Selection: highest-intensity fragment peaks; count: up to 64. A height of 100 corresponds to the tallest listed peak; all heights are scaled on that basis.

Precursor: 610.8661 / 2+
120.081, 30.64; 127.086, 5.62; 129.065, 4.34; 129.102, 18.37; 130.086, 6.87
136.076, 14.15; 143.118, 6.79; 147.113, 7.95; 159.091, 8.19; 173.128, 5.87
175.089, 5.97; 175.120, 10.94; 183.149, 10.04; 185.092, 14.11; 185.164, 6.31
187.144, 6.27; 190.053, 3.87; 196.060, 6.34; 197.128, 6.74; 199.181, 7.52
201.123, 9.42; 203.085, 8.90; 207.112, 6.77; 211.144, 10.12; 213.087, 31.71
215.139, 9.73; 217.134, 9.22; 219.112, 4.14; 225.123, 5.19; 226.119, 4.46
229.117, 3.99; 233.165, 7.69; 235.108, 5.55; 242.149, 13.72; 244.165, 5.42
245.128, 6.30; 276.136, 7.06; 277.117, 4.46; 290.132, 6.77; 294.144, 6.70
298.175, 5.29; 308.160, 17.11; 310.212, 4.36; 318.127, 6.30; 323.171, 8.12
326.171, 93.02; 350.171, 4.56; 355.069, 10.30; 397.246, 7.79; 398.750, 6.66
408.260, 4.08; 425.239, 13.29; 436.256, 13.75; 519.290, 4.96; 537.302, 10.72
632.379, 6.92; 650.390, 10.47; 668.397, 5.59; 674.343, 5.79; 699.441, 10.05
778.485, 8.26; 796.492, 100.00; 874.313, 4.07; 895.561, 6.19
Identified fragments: y1-H2O 129.102, y1-NH3 130.086, y1 147.113, internal PL-CO 183.149, a2 185.092, internal LT-CO 187.144, internal VP 197.128, internal PL 211.144, b2 213.087, internal LT 215.139, internal PQ 226.119, internal QL 242.149, a3 298.175, b3-H2O 308.160, internal PLV 310.212, internal PPQ 323.171, b3 326.171, a4 397.246, y7^2+ 398.750, b4 425.239, internal PPQL 436.256, internal PPQLT 537.302, internal PLVPPQ 632.379, internal PPQLTI 650.390, y6 699.441, y7-H2O 778.485, y7 796.492, y8 895.561
Suggested sequence: DPLVPPQLTIK 0.99
Share of listed intensity explained: 64%; Bond coverage: 5 of 10; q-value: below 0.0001; Protein's organism: Mus musculus; Precursor neutral mass: 1219.718 Da

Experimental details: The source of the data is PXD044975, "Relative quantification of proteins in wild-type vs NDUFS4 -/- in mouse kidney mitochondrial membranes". organism=Mus musculus. Experimental condition: material: kidney mitochondrial membranes; genotype: wild type; health: healthy; time: age 4-5 weeks. Cleaved with trypsin. Recorded with HCD fragmentation (instrument: Q Exactive HF).